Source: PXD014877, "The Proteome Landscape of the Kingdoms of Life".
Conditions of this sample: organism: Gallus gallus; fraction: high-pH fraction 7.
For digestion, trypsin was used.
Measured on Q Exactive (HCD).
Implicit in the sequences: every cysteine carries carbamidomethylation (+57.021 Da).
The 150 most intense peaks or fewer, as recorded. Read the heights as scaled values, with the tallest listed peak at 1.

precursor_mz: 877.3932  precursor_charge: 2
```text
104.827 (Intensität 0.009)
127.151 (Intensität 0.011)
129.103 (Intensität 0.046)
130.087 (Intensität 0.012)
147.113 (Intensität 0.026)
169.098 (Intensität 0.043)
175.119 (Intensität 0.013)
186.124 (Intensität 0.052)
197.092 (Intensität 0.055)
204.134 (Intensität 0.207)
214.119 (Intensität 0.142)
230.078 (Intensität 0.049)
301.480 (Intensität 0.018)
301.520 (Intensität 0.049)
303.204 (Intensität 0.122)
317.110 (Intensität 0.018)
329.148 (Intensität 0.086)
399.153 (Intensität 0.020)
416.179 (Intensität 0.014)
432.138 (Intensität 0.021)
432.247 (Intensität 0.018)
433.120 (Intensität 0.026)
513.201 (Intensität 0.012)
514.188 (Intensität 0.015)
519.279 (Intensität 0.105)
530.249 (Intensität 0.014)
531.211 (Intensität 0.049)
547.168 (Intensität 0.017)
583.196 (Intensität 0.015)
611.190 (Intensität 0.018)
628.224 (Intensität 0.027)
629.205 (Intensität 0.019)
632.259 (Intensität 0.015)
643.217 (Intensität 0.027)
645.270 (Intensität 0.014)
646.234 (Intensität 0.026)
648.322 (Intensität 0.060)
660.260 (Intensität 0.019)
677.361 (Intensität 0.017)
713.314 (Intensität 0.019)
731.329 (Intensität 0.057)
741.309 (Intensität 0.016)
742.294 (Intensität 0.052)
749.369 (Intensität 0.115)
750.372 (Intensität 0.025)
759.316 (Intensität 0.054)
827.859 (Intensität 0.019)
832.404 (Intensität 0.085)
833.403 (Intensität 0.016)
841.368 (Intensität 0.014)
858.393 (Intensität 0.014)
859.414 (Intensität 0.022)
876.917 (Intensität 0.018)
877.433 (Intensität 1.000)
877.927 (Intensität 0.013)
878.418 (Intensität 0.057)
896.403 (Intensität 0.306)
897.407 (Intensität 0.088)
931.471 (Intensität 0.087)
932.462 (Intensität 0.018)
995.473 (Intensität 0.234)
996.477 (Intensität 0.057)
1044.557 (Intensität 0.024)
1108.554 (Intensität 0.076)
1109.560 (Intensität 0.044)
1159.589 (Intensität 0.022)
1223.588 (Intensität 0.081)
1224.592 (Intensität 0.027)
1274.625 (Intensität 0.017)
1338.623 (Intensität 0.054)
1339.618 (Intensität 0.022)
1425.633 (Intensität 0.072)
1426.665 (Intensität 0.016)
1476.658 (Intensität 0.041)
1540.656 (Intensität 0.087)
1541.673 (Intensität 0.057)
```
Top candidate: VNDSDDLVM[Oxidation]TESEVGK
P(correct): 99%
Mods: oxidation on M9
Elemental formula: C70H116N18O32S
Monoisotopic mass: 1752.7724 Da
Source protein: Death-inducer obliterator 1 (DIDO1, A0A8V0ZVZ7)
Residues: 869-884
Measured neutral mass: 1752.772 Da
Residues whose order the peaks leave open: none
Identified fragments: 147.113 (y_1), 204.134 (y_2), 303.204 (y_3), 432.247 (y_4), 519.279 (y_5), 648.322 (y_6), 749.369 (y_7), 896.403 (y_8), 995.473 (y_9), 1108.554 (y_10), 1223.588 (y_11), 1338.623 (y_12), 1425.633 (y_13), 1540.656 (y_14), 827.859 (y_15++), 214.119 (b_2), 329.148 (b_3), 416.179 (b_4), 531.211 (b_5), 646.234 (b_6), 759.316 (b_7), 858.393 (b_8), 129.103 (y_1-H2O), 130.087 (y_1-NH3), 832.404 (y_8-CH4SO), 931.471 (y_9-CH4SO), 1044.557 (y_10-CH4SO), 1159.589 (y_11-CH4SO), 197.092 (b_2-NH3), 399.153 (b_4-NH3), 513.201 (b_5-H2O), 628.224 (b_6-H2O), 629.205 (b_6-NH3), 741.309 (b_7-H2O), 742.294 (b_7-NH3), 841.368 (b_8-NH3), 186.124 (a_2), 230.078 (int ND), 317.110 (int NDS), 432.138 (int NDSD), 433.120 (int DSDD), 750.372 (y_7 13C), 833.403 (y_8-CH4SO 13C), 897.407 (y_8 13C), 996.477 (y_9 13C), 1109.560 (y_10 13C), 1224.592 (y_11 13C), 1339.618 (y_12 13C)